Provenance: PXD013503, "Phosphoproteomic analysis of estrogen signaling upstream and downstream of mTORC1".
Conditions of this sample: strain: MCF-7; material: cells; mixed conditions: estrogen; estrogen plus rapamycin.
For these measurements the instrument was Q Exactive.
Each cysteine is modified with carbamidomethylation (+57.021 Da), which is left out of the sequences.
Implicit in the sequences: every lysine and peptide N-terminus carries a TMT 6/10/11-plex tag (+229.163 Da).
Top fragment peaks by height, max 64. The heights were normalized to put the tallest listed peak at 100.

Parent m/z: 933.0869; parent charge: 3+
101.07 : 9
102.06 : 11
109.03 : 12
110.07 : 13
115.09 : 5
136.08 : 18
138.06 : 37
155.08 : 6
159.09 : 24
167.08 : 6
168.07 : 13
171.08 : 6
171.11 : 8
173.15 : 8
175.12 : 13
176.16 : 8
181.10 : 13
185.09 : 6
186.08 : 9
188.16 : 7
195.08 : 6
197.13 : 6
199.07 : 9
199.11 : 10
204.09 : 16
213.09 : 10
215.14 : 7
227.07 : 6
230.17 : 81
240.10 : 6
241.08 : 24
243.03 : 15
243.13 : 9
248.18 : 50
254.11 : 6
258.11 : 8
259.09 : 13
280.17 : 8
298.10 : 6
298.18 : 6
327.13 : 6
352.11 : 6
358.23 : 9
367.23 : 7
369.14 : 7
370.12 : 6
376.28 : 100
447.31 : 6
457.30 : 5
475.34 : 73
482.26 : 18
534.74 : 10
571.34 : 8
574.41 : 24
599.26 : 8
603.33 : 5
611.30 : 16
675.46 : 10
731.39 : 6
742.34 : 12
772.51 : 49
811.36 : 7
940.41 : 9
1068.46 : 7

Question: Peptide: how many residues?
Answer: It contains 19 residues.

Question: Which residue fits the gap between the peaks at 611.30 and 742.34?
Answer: Measured gap 131.04 versus residue mass 131.04: a match to methionine (M).

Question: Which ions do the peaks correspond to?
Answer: {"376.28": "y1", "475.34": "y2", "574.41": "y3", "675.46": "y4", "772.51": "y5", "367.23": "b1", "482.26": "b2", "611.30": "b3", "742.34": "b4", "811.36": "b5-H3PO4", "940.41": "b6-H3PO4", "1068.46": "b7-H3PO4", "534.74": "b7-H3PO4(2+)", "599.26": "b8-H3PO4(2+)", "280.17": "internal PTV-H2O", "298.18": "internal PTV", "101.07": "immonium Q", "102.06": "immonium E", "110.07": "immonium H", "230.17": "tag ion"}

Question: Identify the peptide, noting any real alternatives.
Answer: HDEMS[Phospho]EQEEELEDDPTVVK, 99%

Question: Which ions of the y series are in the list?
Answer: y1, y2, y3, y4 and y5.

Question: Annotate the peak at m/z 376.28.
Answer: What appears at m/z 376.28 is y1, namely the last residue (K), charge 1+.

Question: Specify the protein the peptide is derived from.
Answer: Mitochondrial transcription rescue factor 1 (MTRES1, Q9P0P8), residues 112 to 130.